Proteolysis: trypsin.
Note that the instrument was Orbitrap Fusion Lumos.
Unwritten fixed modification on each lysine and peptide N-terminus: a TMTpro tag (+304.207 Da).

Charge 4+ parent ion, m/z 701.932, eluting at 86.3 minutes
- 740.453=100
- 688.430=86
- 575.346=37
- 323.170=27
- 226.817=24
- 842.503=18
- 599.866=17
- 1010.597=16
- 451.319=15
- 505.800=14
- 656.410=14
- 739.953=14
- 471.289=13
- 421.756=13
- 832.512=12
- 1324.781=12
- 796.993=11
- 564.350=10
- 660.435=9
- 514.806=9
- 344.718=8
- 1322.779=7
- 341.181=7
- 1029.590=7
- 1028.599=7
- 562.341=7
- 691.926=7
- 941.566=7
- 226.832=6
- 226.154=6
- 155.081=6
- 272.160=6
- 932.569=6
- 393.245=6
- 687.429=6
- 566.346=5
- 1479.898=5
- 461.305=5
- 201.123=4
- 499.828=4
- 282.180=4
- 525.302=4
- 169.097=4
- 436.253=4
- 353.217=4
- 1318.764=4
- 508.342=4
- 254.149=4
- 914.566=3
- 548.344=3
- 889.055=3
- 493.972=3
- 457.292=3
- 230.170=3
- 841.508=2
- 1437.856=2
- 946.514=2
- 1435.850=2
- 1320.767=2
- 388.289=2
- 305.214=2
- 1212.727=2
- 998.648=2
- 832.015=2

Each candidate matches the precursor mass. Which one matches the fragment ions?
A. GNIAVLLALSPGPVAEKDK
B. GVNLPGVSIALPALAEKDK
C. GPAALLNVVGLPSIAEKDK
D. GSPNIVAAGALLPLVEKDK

It is B, GVNLPGVSIALPALAEKDK.

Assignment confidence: 99%
Fragment assignments: 451.319: y1, 566.346: y2, 998.648: y3, 499.828: y3(2+), 564.350: y4(2+), 599.866: y5(2+), 656.410: y6(2+), 691.926: y7(2+), 1479.898: y8, 740.453: y8(2+), 493.972: y8(3+), 796.993: y9(2+), 832.512: y10(2+), 889.055: y11(2+), 932.569: y12(2+), 461.305: b2, 575.346: b3, 688.430: b4, 842.503: b6, 941.566: b7, 1028.599: b8, 1212.727: b10, 1010.597: b8-H2O, 660.435: a4, 155.081: internal PG, 169.097: internal PA, 201.123: internal SI, 254.149: internal PGV, 272.160: internal SIA, 282.180: internal ALP, 341.181: internal PGVS, 353.217: internal ALPA, 525.302: internal PGVSIA, 914.566: internal PALAEK, 305.214: whole tag